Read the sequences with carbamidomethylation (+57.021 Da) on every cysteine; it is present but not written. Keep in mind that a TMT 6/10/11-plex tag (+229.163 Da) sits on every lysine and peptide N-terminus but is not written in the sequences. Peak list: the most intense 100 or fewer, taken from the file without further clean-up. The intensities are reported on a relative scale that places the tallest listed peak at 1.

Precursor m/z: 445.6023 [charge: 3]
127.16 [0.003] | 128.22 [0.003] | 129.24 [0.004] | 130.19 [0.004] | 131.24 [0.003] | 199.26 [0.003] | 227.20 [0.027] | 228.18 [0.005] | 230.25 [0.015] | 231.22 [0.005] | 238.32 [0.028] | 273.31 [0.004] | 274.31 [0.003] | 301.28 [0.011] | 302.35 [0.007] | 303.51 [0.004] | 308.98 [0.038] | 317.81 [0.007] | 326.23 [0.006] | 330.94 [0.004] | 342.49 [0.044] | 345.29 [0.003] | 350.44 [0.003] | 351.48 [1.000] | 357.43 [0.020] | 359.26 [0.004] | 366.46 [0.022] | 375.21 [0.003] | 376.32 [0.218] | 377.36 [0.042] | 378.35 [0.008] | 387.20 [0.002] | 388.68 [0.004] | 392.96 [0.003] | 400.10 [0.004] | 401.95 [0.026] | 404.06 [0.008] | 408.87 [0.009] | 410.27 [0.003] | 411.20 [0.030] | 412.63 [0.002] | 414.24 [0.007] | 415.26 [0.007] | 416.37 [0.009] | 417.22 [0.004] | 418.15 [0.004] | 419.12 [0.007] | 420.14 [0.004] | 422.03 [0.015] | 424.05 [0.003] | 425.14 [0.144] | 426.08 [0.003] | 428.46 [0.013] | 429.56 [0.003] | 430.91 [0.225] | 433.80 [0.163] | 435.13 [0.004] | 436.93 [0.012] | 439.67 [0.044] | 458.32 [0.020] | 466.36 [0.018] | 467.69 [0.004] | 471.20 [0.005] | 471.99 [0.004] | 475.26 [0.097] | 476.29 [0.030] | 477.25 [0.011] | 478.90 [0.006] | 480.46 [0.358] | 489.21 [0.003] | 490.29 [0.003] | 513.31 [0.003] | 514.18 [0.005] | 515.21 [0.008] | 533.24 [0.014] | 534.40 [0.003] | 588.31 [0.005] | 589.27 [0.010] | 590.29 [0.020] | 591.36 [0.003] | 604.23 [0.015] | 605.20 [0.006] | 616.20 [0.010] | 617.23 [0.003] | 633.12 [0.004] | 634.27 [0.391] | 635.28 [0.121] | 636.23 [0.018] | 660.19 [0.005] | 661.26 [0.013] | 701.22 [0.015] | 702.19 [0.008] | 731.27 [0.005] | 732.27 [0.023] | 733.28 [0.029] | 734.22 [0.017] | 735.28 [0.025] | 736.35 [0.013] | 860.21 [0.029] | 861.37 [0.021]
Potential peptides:
1. TTTTPEVK (secure)
Elemental formula: C53[13C]8H105N11[15N]2O19; Share of listed intensity explained: 71%; Source protein: Microtubule-associated protein 1B (Map1b, P14873)
Labelled peaks:
mz,ion
376.32,y1
475.26,y2
238.32,y2^2
351.48,y4^2
401.95,y5^2
634.27,b4
366.46,b5^2
860.21,b6
430.91,b6^2
480.46,b7^2
439.67,precursor-18^3
377.36,y1 M+1
476.29,y2 M+1
635.28,b4 M+1
861.37,b6 M+1

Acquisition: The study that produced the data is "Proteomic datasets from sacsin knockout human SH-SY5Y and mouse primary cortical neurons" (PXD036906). Origin (species): Mus musculus. Enzymatic digestion was performed using trypsin. Fragmentation technique: CID. Low-resolution MS/MS; allow 0.5 m/z on fragment masses.